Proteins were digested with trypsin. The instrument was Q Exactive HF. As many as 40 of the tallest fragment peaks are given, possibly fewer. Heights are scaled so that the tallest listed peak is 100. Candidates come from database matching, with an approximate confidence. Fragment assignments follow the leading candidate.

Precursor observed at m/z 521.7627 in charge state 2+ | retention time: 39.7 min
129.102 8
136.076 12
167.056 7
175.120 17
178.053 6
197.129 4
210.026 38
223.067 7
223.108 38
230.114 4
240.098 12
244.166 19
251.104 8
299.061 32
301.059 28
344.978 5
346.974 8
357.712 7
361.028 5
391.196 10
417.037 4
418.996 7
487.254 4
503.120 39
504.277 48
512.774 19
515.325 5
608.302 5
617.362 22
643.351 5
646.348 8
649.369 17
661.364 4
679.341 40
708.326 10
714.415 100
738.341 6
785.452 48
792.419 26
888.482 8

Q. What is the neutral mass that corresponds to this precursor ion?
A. Applying (m/z − 1.00728) × 2 yields 1041.511 Da.

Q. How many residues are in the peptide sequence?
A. 9 residues.

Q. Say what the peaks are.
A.
244.166 y2
608.302 y5
679.341 y6
792.419 y7
251.104 b2
129.102 y1-H2O
223.108 a2
136.076 imm. Y

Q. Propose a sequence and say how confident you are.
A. SYLANSYPK, very high, 99%
Apparently also in the isolation window: QEAPLITDR (2+), giving y1 175.120, y3 391.196, y4 504.277, y5 617.362, y6 714.415, y7 785.452